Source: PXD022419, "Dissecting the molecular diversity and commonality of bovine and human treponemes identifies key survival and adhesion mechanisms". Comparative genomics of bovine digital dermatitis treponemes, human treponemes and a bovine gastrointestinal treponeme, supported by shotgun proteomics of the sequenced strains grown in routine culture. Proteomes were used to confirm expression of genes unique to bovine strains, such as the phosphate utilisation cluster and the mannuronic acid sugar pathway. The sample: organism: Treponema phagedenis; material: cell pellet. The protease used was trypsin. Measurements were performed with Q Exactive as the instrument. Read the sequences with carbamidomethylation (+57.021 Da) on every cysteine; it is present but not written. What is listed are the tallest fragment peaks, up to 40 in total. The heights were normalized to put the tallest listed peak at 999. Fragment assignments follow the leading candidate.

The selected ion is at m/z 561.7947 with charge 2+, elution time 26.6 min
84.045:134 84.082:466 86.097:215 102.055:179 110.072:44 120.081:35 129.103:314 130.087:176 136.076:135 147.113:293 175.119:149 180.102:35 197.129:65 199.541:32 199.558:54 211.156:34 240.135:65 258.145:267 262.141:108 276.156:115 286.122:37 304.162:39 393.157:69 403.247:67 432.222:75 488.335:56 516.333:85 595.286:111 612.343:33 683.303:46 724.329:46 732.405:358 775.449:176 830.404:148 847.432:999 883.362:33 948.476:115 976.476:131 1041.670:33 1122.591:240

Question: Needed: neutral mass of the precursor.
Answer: It is 1121.575 Da, since (m/z − 1.00728) × 2 gives that value.

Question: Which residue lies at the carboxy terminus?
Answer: Lysine, symbol K.

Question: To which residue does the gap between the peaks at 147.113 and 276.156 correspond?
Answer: The residue matching the gap of 129.043 is glutamate (E), residue mass 129.043.

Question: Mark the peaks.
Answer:
ion	m/z
y1	147.11
y2	276.16
b3	403.25
b4	516.33
b6	732.41
b7	847.43
b8	976.48
y1-H2O	129.10
y1-NH3	130.09
y2-H2O	258.15
y8-H2O	948.48
b7-NH3	830.40
a4	488.34
imm E-H2O	84.05
imm K-NH3	84.08
imm L/I	86.10
imm E	102.06
imm F	120.08

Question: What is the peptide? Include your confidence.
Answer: RVFITDDEK (0.99)

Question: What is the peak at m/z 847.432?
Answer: m/z 847.432 corresponds to b7, i.e. the first 7 residues (RVFITDD), charge 1+.

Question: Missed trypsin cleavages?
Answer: Missed sites: 1, after R1.

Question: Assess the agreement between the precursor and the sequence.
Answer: The calculated value is m/z 561.7931, and the resulting error is +2.8 ppm.